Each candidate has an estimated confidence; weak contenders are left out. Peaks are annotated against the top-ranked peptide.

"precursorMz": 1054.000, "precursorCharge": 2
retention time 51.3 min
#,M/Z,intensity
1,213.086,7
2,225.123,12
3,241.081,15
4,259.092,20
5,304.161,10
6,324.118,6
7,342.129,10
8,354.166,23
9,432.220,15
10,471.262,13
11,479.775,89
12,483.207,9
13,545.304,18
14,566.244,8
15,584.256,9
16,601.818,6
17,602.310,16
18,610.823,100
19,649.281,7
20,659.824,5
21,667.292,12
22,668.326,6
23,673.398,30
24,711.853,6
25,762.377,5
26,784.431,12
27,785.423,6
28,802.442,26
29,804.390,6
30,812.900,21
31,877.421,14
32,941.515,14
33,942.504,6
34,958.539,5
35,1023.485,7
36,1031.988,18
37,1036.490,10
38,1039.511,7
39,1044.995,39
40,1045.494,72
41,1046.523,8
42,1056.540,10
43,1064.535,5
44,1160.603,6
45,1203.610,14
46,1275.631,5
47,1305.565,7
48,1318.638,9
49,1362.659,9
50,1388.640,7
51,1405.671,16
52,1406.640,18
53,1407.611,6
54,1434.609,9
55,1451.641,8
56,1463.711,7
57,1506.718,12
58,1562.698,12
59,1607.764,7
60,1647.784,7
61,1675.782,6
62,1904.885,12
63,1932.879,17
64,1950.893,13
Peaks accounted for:
ion	m/z
y2	304.161
y3	432.220
y4	545.304
y5	673.398
y6	802.442
y7	958.539
y9 2+	610.823
y11 2+	711.853
y12 2+	762.377
y13 2+	812.900
y14 2+	877.421
b2	225.123
b3	354.166
b4	483.207
b5	584.256
b11	1305.565
b12	1434.609
b13	1562.698
b14	1675.782
b16	1932.879
y6-H2O	784.431
y6-NH3	785.423
y7-NH3	941.515
y8-NH3	1056.540
y9-NH3	1203.610
y9-H2O 2+	601.818
y9-NH3 2+	602.310
y10-NH3	1318.638
y10-NH3 2+	659.824
y11-NH3	1405.671
y12-NH3	1506.718
y13-NH3	1607.764
y13-NH3 2+	804.390
b5-H2O	566.244
b6-H2O	667.292
a14	1647.784
a16	1904.885
precursor-H2O 2+	1044.995
precursor-NH3 2+	1045.494
internal-EE-H2O	241.081
internal-EE	259.092
Best match: [Gln->pyro-Glu]-QIEETTSDFDREKLQER (99%)
Modified residues: cyclisation to pyroglutamate on the N-terminus
Cleavages seen: 13 of 16
Observed mass: 2105.985 Da
Order not fixed by the main ion series: Q1-I2, S7-D8, F9-D10

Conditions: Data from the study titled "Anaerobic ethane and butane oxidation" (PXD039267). Recorded for this sample: organism: enrichment culture dominated by Candidatus Alkanivorans nitratireducens; material: enrichment culture cells; treatment: butane and nitrate; time: Phase 2 (nitrite reduction after nitrate depletion); setting: anaerobic bioreactor. Cleavage enzyme: trypsin. Spectra were recorded on Q Exactive using HCD fragmentation.